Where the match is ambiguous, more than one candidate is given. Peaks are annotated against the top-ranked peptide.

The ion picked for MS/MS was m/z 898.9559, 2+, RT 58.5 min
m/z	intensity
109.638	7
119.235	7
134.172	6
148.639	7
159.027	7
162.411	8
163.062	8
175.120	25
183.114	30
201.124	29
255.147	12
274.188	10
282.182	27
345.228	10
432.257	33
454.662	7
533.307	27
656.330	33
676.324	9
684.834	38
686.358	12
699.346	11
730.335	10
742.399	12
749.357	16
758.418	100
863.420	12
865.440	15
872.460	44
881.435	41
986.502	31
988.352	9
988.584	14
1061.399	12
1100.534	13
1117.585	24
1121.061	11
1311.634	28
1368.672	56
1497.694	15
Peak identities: 175.120 (y1); 274.188 (y2); 345.228 (y3); 432.257 (y4); 533.307 (y5); 758.418 (y7); 872.460 (y8); 986.502 (y9); 1100.534 (y10); 1311.634 (y12); 656.330 (y12^2); 1368.672 (y13); 684.834 (y13^2); 1497.694 (y14); 749.357 (y14^2); 201.124 (b2); 676.324 (y13-17^2); 183.114 (b2-18); 282.182 (b3-18)
Possible peptides:
1. VTVEGPNNNNPQTSAVR 0.99
PTMs: none
Precursor error: +8.9 ppm
Matched intensity: 70%
Bonds covered: 13 of 16
Protein match: General transcription factor II-I (GTF2I, P78347)
Organism: Homo sapiens
Observed mass: 1795.897 Da

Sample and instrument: The sample was prepared from Homo sapiens. Conditions of this sample: method: Q Exactive, LC-MS/MS. Note that fragmentation was by HCD.